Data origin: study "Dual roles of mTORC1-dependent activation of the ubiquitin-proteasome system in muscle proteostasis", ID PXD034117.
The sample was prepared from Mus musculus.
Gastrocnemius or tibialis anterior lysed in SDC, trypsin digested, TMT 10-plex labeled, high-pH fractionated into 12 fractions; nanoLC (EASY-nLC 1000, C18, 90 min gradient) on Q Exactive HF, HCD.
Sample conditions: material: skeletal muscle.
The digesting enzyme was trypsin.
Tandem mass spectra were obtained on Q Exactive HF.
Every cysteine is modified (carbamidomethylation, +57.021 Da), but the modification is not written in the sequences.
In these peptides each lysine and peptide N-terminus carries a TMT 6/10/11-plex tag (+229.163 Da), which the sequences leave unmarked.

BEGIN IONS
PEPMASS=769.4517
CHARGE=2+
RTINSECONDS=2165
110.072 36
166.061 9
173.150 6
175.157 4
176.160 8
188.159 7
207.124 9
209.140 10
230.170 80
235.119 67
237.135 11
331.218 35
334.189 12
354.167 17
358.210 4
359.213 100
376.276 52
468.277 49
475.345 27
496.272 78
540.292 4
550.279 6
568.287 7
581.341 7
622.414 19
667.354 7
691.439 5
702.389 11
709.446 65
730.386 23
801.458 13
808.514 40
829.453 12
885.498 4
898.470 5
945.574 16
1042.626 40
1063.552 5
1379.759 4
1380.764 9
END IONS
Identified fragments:
mz,ion
376.276,y1 +K
475.345,y2 +V
622.414,y3 +F
709.446,y4 +S
808.514,y5 +V
945.574,y6 +H
1042.626,y7 +P
359.213,b1 +E
496.272,b2 +H
730.386,b4 +PH
829.453,b5 +V
1063.552,b7 +SF
691.439,y4-H2O
581.341,y8-H2O++
898.470,b6-H2O
331.218,a1
468.277,a2
702.389,a4
801.458,a5
207.124,HP-CO internal
209.140,HV-CO internal
235.119,HP internal
237.135,HV internal
334.189,PHV internal
568.287,PHVSF internal
667.354,PHVSFV internal
110.072,immonium H
230.170,whole tag
Assignment: EHPHVSFVK (0.99)
Modified residues: only the fixed ones | Theoretical neutral mass: 1536.8818 Da | Cleavages seen: 8 of 8 | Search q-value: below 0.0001 | Neutral mass: 1536.889 Da | Order not fixed by the main ion series: none